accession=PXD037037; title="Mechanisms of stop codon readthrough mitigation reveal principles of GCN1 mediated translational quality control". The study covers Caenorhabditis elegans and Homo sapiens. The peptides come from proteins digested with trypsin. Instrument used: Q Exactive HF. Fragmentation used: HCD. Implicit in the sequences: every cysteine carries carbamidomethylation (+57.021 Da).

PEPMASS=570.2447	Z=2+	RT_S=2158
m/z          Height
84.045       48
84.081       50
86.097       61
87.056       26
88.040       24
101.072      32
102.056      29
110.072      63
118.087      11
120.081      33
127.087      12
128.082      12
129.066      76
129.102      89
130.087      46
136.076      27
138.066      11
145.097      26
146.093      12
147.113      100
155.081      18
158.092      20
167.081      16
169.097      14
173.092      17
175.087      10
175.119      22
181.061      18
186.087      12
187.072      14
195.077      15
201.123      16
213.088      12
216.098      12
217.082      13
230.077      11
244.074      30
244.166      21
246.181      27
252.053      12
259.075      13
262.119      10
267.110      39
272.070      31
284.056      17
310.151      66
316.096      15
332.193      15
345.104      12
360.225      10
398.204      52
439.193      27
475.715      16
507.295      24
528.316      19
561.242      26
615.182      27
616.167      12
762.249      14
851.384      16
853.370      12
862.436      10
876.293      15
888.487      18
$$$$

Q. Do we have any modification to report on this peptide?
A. No, none.

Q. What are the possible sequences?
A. QCDNDFNVK
Est. probability: 99%

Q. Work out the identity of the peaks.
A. 147.11 -> y1, 246.18 -> y2, 360.23 -> y3, 507.30 -> y4, 851.38 -> y7, 129.10 -> y1-H2O, 130.09 -> y1-NH3, 272.07 -> b2-NH3, 615.18 -> b5-H2O, 616.17 -> b5-NH3, 762.25 -> b6-H2O, 876.29 -> b7-H2O, 101.07 -> a1, 561.24 -> precursor-H2O++, 345.10 -> internal-DND, 84.05 -> immonium Q-NH3, 84.08 -> immonium K-NH3, 87.06 -> immonium N, 88.04 -> immonium D, 120.08 -> immonium F

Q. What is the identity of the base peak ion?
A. The peak at m/z 147.113 is the ion y1, which here means the last residue (K), charge 1+.

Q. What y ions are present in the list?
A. y1, y2, y3, y4 and y7.

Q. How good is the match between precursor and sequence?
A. The m/z should be 570.2429 in theory, so the error is +3.1 ppm.

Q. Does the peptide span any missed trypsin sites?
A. Count: 0.